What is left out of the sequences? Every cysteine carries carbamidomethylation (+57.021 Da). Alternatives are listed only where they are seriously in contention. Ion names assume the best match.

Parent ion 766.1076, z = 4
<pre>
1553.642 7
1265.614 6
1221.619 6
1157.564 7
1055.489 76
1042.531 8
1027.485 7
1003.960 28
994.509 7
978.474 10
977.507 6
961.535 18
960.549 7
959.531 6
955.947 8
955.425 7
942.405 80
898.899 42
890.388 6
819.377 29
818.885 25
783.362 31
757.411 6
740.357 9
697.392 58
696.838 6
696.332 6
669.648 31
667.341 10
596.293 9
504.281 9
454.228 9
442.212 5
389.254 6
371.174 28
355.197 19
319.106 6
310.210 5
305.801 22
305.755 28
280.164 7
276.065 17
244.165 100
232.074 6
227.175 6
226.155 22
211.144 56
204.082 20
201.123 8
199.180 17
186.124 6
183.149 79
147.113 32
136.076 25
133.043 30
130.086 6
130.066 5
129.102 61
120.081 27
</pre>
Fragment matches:
147.113 y1 +K
244.165 y2 +P
697.392 y6
1042.531 y9 +CGK
1157.564 y10 +D
696.332 y12(2+) +SF
783.362 y14(2+) +SS
818.885 y15(2+) +A
898.899 y16(2+) +C
955.425 y17(2+) +L
1003.960 y18(2+) +P
669.648 y18(3+)
389.254 b3 +KLF
504.281 b4 +D
667.341 b5 +Y
942.405 b7 +CD
1055.489 b8 +I
1265.614 b10 +PL
129.102 y1-18
130.086 y1-17
226.155 y2-18
355.197 y3-18
890.388 y16-17(2+)
186.124 b3-18(2+)
1027.485 a8
183.149 int. IP-28
204.082 int. CA-28
211.144 int. IP
232.074 int. CA
276.065 int. CD
319.106 int. CAS
371.174 int. PLC
442.212 int. PLCA
454.228 int. PQVE
120.081 imm(F)
133.043 imm(C(cam))
136.076 imm(Y)
696.838 y12(2+)+i
Best candidate: KLFDYCDIPLCASSSFDCGKPQVEPK
Probability correct: 99%
Other possibilities: none
Elemental formula: C134H205N33O43S3 | Theoretical neutral mass: 3060.4031 Da | Error: -0.6 ppm | Bond coverage: 15 of 25 | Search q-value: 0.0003 | Source protein: Apolipoprotein(a) (LPA, P08519) | Observed mass: 3060.401 Da | Stretches of unproven order: K1-F3, C6-D7, S15-F16, C18-K20, P21-E24

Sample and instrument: Sample organism: Homo sapiens. The sample: material: HDL from plasma; clinical group: healthy control (potential kidney donor). Peptides were produced with trypsin as the protease. Which instrument? Q Exactive.